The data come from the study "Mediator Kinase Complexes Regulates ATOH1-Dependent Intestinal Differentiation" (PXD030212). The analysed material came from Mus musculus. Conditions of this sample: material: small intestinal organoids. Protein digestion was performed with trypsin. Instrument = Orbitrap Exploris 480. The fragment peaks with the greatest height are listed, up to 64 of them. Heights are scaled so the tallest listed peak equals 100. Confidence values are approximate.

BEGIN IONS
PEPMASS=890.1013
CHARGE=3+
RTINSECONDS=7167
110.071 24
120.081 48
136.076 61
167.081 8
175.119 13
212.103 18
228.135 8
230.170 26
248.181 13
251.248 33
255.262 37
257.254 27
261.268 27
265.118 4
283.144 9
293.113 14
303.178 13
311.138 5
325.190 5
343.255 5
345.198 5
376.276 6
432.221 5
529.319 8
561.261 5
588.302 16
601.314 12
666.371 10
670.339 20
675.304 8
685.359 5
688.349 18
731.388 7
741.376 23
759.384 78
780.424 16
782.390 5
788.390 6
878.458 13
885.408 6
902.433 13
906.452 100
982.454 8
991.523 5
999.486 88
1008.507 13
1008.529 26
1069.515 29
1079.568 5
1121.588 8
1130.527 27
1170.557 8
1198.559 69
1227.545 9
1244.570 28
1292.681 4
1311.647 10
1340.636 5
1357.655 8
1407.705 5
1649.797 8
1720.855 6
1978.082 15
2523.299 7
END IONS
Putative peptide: [TMT6plex]-DQQSAFYEILNMPNLNEEQR [99%]
Modifications: a TMT 6/10/11-plex tag on the N-terminus; Precursor error: +0.7 ppm; Share of listed intensity explained: 71%; Bonds covered: 18 of 19; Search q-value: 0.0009; Source protein: Immunoglobulin G-binding protein A (spa, P38507); Protein positions: 103-122; Organism: Staphylococcus aureus; Precursor neutral mass: 2667.282 Da; Residues whose order the peaks leave open: none
Fragment assignments:
mz,ion
906.452,b6
999.486,y8
759.384,b5
1198.559,b8
136.076,immonium Y
120.081,immonium F
1069.515,b7
1244.570,y10
1130.527,y9
230.170,intact tag
741.376,b5-H2O
670.339,b4-H2O
212.103,internal PN
688.349,b4
293.113,internal YE
303.178,y2
175.119,y1
902.433,y7
878.458,a6
601.314,b3
1311.647,b9
1227.545,y10-NH3
283.144,internal FY-CO
228.135,internal LN
675.304,y5
1357.655,y11
1170.557,a8
982.454,y8-NH3
731.388,a5
788.390,y6
885.408,y7-NH3
1407.705,b10-NH3
432.221,y3
311.138,internal FY
345.198,b1
1340.636,y11-NH3
561.261,y4
325.190,internal PNL
265.118,internal YE-CO